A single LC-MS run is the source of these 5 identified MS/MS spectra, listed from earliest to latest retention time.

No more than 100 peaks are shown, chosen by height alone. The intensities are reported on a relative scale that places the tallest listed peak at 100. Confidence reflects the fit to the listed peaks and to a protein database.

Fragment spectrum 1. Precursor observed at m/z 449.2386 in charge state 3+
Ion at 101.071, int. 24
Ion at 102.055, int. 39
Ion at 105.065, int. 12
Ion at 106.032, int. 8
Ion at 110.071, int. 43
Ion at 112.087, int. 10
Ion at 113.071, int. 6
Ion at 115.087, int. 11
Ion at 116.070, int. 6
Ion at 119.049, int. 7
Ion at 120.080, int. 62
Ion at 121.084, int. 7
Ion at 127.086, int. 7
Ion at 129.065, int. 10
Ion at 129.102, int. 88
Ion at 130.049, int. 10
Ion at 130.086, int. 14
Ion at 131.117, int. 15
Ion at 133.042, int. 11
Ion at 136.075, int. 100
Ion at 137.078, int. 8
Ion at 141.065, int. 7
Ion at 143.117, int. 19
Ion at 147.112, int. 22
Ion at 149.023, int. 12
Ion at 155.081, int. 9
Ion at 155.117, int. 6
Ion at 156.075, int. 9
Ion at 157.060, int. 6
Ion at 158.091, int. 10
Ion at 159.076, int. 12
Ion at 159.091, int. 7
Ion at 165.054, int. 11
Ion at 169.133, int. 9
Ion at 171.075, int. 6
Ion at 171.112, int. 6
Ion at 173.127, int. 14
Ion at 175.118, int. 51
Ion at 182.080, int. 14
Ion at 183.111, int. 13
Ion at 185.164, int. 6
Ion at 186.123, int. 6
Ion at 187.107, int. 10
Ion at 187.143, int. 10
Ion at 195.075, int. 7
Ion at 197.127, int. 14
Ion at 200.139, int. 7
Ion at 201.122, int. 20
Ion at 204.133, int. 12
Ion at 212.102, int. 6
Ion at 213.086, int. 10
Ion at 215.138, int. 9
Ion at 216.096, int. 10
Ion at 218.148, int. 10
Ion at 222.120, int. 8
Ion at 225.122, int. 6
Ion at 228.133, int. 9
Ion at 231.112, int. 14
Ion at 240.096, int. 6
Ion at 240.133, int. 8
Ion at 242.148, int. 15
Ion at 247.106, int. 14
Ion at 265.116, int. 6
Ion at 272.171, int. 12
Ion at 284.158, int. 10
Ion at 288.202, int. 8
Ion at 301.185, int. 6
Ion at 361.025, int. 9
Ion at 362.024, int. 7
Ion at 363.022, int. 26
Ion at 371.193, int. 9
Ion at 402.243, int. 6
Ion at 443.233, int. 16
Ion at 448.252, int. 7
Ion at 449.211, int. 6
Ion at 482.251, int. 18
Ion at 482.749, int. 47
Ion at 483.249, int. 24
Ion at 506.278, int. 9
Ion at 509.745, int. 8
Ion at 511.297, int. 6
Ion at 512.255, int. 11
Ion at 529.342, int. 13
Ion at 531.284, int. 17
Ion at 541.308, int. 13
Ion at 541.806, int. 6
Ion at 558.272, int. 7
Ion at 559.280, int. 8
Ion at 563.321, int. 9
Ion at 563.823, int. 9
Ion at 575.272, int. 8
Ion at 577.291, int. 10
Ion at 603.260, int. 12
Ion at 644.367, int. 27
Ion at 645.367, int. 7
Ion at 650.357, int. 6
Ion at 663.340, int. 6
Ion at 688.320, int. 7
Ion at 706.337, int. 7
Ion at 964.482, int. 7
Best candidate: RTGQC[+57.0215]VLENIR (90%)
Fragment ions: 175.12 y1 +R, 288.20 y2 +I, 402.24 y3 +N, 531.28 y4 +E, 644.37 y5 +L, 158.09 b3^2+ +RTG, 443.23 b4 +Q, 222.12 b4^2+, 603.26 b5 +C[+57.0215], 577.29 b10-H2O^2+, 575.27 a5, 101.07 immonium Q, 102.06 immonium E, 112.09 immonium R-NH3, 133.04 immonium C(cam), 645.37 y5 isotope

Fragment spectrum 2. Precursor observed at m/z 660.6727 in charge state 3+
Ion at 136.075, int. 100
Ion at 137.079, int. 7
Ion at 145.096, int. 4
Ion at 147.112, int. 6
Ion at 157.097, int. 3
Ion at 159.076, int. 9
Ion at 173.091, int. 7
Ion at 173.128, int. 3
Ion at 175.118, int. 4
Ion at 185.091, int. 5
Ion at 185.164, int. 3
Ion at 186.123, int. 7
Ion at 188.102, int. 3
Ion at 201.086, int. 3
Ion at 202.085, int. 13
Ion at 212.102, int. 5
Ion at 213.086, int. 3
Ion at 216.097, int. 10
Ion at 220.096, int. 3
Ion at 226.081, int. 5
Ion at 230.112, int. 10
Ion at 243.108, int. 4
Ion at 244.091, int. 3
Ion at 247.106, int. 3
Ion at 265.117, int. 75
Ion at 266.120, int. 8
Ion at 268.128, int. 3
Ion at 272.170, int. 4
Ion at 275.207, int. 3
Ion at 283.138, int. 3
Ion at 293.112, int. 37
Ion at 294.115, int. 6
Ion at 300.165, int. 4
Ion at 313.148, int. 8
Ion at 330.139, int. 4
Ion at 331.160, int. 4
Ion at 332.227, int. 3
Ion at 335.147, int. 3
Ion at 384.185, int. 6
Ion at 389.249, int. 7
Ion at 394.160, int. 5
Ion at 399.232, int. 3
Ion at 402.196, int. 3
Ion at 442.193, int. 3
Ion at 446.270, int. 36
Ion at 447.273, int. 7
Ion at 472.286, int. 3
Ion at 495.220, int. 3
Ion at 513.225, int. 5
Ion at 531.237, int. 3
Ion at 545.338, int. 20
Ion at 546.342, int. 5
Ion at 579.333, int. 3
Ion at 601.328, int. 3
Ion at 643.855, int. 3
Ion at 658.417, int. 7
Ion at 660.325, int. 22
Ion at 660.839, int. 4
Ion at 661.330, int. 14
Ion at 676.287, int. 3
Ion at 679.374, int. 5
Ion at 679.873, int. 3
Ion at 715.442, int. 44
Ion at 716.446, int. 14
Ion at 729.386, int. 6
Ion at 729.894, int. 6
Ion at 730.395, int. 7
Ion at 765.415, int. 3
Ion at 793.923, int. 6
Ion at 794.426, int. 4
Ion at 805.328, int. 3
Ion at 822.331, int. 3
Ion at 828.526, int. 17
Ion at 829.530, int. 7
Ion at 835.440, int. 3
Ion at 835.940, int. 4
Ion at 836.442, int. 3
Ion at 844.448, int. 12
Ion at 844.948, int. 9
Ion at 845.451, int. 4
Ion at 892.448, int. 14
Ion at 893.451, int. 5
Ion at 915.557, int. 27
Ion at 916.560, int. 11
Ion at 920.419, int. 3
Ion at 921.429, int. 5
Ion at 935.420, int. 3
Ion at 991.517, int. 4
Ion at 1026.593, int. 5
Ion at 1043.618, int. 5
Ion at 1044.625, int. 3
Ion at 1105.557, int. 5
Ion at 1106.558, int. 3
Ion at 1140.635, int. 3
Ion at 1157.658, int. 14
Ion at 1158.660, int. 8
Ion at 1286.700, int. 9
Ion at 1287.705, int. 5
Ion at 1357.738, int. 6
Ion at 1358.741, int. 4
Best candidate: YETGATAENQSLGLVGGGKK (99%)
Fragment ions: 147.11 y1 +K, 275.21 y2 +K, 332.23 y3 +G, 389.25 y4 +G, 446.27 y5 +G, 545.34 y6 +V, 658.42 y7 +L, 715.44 y8 +G, 828.53 y9 +L, 915.56 y10 +S, 1043.62 y11 +Q, 1157.66 y12 +N, 579.33 y12^2+, 1286.70 y13 +E, 643.86 y13^2+, 1357.74 y14 +A, 679.37 y14^2+, 729.89 y15^2+ +T, 765.42 y16^2+ +A, 793.92 y17^2+ +G, 844.45 y18^2+ +T, 293.11 b2 +YE, 394.16 b3 +T, 1026.59 y11-NH3, 1140.64 y12-NH3, 835.44 y18-H2O^2+, 835.94 y18-NH3^2+, 676.29 b7-H2O, 805.33 b8-H2O, 265.12 a2, 145.10 internal AT-CO, 157.10 internal VG, 159.08 internal TG, 173.09 internal AT, 186.12 internal GK, 188.10 internal QS-CO, 201.09 internal AE, 212.10 internal TGA-H2O, 216.10 internal QS, 226.08 internal EN-H2O, 230.11 internal TGA, 243.11 internal NQ, 244.09 internal EN, 300.17 internal GGGK, 330.14 internal NQS, 331.16 internal TGAT, 136.08 immonium Y, 137.08 immonium Y isotope, 266.12 a2 isotope, 294.12 b2 isotope, 447.27 y5 isotope, 546.34 y6 isotope, 679.87 y14^2+ isotope, 716.45 y8 isotope, 730.40 y15^2+ isotope, 794.43 y17^2+ isotope, 829.53 y9 isotope, 836.44 y18-NH3^2+ isotope, 844.95 y18^2+ isotope, 845.45 y18^2+ 2nd isotope, 916.56 y10 isotope, 1044.63 y11 isotope, 1158.66 y12 isotope, 1287.71 y13 isotope, 1358.74 y14 isotope

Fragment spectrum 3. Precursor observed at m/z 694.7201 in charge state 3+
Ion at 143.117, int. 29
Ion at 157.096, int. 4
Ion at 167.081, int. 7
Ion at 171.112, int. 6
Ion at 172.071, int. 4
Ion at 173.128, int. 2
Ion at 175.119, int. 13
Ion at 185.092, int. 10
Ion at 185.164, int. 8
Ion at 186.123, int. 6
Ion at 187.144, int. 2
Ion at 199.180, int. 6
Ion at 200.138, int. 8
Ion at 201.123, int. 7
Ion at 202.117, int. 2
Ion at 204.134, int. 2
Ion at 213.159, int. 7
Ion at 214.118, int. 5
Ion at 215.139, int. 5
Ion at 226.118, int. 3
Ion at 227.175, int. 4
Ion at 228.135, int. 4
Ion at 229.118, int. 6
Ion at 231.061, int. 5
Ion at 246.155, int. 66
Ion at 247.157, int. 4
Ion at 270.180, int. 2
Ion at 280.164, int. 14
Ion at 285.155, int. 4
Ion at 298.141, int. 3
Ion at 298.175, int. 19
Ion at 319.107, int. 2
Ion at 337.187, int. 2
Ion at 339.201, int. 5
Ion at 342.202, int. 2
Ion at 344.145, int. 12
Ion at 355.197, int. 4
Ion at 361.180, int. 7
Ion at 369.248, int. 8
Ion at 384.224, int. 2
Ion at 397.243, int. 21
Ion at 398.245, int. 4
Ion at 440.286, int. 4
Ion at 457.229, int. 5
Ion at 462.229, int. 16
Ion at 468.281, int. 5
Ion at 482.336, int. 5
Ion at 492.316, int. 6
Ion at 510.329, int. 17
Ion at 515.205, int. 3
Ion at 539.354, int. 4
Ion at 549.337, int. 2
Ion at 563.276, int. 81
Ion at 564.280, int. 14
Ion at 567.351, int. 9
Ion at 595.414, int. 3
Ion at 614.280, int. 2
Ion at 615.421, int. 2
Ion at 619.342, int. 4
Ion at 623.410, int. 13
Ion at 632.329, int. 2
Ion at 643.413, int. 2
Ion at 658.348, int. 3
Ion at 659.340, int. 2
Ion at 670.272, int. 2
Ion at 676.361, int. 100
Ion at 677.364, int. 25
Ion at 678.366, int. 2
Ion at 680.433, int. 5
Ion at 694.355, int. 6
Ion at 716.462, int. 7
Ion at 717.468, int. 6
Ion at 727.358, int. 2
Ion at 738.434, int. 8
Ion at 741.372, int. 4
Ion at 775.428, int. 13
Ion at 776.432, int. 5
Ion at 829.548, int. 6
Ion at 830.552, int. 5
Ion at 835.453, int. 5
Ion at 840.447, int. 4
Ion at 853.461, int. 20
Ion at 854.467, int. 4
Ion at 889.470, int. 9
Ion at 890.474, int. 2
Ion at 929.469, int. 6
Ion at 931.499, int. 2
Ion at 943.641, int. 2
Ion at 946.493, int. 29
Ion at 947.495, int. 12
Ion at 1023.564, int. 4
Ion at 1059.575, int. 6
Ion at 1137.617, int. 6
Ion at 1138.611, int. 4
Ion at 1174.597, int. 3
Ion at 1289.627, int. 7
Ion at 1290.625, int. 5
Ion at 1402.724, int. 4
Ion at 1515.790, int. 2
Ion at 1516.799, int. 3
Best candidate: GIPSLVLLDDLGNVITTDAR (99%)
Fragment ions: 175.12 y1 +R, 246.16 y2 +A, 361.18 y3 +D, 462.23 y4 +T, 563.28 y5 +T, 676.36 y6 +I, 775.43 y7 +V, 889.47 y8 +N, 946.49 y9 +G, 1059.58 y10 +L, 1174.60 y11 +D, 1289.63 y12 +D, 1402.72 y13 +L, 1515.79 y14 +L, 171.11 b2 +GI, 355.20 b4 +PS, 468.28 b5 +L, 567.35 b6 +V, 680.43 b7 +L, 1023.56 b10 +LDD, 658.35 y6-H2O, 659.34 y6-NH3, 929.47 y9-NH3, 337.19 b4-H2O, 549.34 b6-H2O, 143.12 a2, 440.29 a5, 539.35 a6, 157.10 internal PS-CO, 167.08 internal PS-H2O, 172.07 internal GN, 173.13 internal SL-CO, 185.09 internal PS, 185.16 internal LV-CO, 186.12 internal NV-CO, 187.14 internal IT-CO, 199.18 internal LL-CO, 201.12 internal SL, 213.16 internal LV, 214.12 internal NV, 215.14 internal IT, 227.18 internal LL, 229.12 internal LD, 231.06 internal DD, 280.16 internal IPS-H2O, 285.16 internal LGN, 298.18 internal IPS, 342.20 internal LLD, 344.15 internal LDD, 384.22 internal LGNV, 397.24 internal PSLV, 457.23 internal LLDD, 510.33 internal PSLVL, 623.41 internal PSLVLL, 247.16 y2 isotope, 398.25 internal PSLV isotope, 564.28 y5 isotope, 677.36 y6 isotope, 678.37 y6 2nd isotope, 776.43 y7 isotope, 890.47 y8 isotope, 947.50 y9 isotope, 1290.63 y12 isotope, 1516.80 y14 isotope
Another precursor seems to contribute: SAC[+57.0215]VGFGTDELLLTTLLIR (3+), giving 319.11 b3, 615.42 y5, 716.46 y6, 829.55 y7

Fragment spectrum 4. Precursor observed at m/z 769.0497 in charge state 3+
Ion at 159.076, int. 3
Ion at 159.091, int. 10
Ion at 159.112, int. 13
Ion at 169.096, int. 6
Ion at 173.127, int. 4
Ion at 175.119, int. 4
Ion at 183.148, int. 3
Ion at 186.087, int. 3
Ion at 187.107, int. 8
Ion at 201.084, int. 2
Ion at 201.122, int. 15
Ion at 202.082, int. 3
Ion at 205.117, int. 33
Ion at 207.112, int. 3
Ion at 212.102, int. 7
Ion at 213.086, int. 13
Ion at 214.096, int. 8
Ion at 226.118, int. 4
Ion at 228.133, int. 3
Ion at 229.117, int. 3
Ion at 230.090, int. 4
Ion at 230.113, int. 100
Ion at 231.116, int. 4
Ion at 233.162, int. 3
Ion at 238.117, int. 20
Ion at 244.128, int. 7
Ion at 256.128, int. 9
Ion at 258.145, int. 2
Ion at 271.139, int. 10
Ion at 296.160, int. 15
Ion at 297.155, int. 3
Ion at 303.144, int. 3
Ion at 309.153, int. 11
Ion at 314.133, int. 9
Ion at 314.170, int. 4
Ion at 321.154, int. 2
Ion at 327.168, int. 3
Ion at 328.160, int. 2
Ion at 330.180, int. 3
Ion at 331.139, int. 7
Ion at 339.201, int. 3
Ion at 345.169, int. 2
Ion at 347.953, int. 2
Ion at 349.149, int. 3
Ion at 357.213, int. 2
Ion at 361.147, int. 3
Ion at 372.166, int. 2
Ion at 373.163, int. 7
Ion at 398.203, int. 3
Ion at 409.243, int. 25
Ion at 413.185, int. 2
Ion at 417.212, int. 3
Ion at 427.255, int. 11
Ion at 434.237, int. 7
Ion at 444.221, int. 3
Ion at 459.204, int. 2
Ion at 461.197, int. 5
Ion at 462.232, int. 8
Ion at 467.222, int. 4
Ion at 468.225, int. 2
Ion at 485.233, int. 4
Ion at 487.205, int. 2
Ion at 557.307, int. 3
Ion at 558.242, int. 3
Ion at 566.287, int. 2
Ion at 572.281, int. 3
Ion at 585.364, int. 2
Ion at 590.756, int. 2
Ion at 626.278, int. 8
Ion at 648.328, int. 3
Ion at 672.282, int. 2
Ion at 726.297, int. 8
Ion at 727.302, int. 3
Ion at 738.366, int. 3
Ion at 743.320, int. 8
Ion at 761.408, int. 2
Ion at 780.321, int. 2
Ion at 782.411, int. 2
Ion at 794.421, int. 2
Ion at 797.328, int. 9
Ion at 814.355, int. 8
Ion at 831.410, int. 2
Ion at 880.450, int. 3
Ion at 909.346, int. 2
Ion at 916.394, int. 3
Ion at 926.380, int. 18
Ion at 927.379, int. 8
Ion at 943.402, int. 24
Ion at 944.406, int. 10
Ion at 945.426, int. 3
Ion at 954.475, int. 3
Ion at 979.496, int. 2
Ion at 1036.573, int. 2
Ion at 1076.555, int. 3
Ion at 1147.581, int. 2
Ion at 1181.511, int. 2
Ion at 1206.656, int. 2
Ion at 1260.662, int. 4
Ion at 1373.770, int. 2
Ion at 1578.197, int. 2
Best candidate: WWNANAAEPASAASVLGGSFLSV (90%)
Fragment ions: 205.12 y2 +SV, 373.16 b2 +WW, 487.21 b3 +N, 558.24 b4 +A, 672.28 b5 +N, 743.32 b6 +A, 814.36 b7 +A, 943.40 b8 +E, 187.11 y2-H2O, 648.33 y7-H2O, 761.41 y8-H2O, 726.30 b6-NH3, 797.33 b7-NH3, 926.38 b8-NH3, 345.17 a2, 459.20 a3, 202.08 internal GGS, 212.10 internal ASA-H2O, 228.13 internal LGG, 230.11 internal ASA, 238.12 internal PAS-H2O, 256.13 internal PAS, 258.15 internal ASV, 328.16 internal ANAA, 349.15 internal GGSF, 357.21 internal SVLG, 372.17 internal WNA, 398.20 internal PASAA, 485.23 internal PASAAS, 159.09 immonium W, 231.12 internal ASA isotope, 727.30 b6-NH3 isotope, 927.38 b8-NH3 isotope, 944.41 b8 isotope

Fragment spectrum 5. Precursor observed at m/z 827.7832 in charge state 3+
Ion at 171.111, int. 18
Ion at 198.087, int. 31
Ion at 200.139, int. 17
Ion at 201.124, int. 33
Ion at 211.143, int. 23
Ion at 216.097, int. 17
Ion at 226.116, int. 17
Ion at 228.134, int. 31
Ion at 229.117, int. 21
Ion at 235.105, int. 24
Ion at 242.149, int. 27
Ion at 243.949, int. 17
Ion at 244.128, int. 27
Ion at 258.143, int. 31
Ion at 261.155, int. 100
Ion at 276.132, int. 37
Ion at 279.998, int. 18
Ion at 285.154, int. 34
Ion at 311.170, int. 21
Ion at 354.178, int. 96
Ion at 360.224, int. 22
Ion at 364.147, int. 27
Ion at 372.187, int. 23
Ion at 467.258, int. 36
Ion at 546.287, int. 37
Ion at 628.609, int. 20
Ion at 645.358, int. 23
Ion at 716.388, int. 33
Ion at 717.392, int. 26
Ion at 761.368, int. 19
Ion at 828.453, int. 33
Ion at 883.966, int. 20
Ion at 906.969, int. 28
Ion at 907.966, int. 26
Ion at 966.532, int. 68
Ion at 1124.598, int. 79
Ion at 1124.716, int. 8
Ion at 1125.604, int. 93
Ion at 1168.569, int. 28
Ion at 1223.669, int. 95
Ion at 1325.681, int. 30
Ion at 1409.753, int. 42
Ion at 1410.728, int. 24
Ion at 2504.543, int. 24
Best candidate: GVQSILAGAFQWVSAHLAVDAVGGK (99%)
Fragment ions: 261.16 y3 +GGK, 360.22 y4 +V, 546.29 y6 +DA, 645.36 y7 +V, 716.39 y8 +A, 966.53 y10 +HL, 1124.60 y12 +SA, 1223.67 y13 +V, 1409.75 y14 +W, 906.97 y18^2+, 285.15 b3 +GVQ, 372.19 b4 +S, 244.13 y3-NH3, 354.18 b4-H2O, 467.26 b5-H2O, 171.11 internal AV, 198.09 internal QS-H2O, 200.14 internal VQ-CO, 201.12 internal SI, 216.10 internal QS, 228.13 internal VQ, 242.15 internal LAG, 258.14 internal VSA, 276.13 internal FQ, 717.39 y8 isotope, 1125.60 y12 isotope

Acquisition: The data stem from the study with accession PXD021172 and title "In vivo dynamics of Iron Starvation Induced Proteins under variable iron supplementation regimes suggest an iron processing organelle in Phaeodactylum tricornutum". Species sampled: Phaeodactylum tricornutum. The sample: material: cells. Enzymatic digestion was performed using trypsin. The mass spectrometer was Q Exactive Plus.